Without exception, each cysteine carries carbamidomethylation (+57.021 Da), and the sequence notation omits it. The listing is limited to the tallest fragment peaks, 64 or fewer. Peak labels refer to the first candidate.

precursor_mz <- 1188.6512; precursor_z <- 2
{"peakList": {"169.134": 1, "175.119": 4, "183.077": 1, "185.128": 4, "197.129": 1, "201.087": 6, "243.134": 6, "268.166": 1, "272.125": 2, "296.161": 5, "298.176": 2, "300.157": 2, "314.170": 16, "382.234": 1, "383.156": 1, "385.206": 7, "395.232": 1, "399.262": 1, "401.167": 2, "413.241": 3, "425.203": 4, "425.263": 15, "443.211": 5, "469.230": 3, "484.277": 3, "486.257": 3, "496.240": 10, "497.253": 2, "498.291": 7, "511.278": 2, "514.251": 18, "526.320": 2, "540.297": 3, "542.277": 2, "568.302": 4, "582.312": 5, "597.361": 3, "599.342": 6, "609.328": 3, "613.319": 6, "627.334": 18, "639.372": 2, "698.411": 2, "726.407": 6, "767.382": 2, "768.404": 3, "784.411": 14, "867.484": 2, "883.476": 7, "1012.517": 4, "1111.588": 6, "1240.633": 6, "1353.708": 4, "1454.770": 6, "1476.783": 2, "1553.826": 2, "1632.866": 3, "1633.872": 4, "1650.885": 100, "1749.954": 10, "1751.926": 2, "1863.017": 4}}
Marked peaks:
169.134	internal VP-CO
175.119	y1
183.077	b2-H2O
185.128	internal AL
197.129	internal VP
201.087	b2
243.134	internal LE
296.161	b3-H2O
298.176	internal PVT
314.170	b3
385.206	internal ALEA
413.241	internal EALV
425.203	b4-H2O
425.263	y3
443.211	b4
486.257	a5
496.240	b5-H2O
514.251	b5
599.342	a6
609.328	b6-H2O
627.334	b6
639.372	internal PVTIEV
698.411	a7
726.407	b7
767.382	y6-NH3
768.404	y13-H2O++
784.411	y6
883.476	y7
1012.517	y8
1111.588	y9
1240.633	y10
1353.708	y11
1454.770	y12
1553.826	y13
1632.866	y14-H2O
1633.872	y14-NH3
1650.885	y14
1749.954	y15
1863.017	y16
Peptide call: EALEALVPVTIEVEVPFDLHR
Probability: 0.99
Next best: -
Chemical formula: C109H174N26O33; Monoisotopic mass: 2375.2737 Da; Cleavages seen: 16 of 20; From protein: Vigilin (HDLBP, Q00341); Organism: Homo sapiens

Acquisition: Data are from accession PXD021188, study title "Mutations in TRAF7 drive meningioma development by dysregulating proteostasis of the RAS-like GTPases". Derived from Homo sapiens. The study asks how loss of the E3 ubiquitin ligase TRAF7, mutated in meningioma, rewires the proteome of primary meningeal cells. These shotgun proteome runs likely compare TRAF7 knockdown (shTRAF7) with GFP control knockdown (shGFP), in triplicate. Conditions of this sample: material: primary meningeal cells; extract: tryptic digest, total proteome. Digested with trypsin. Which instrument? Q Exactive HF.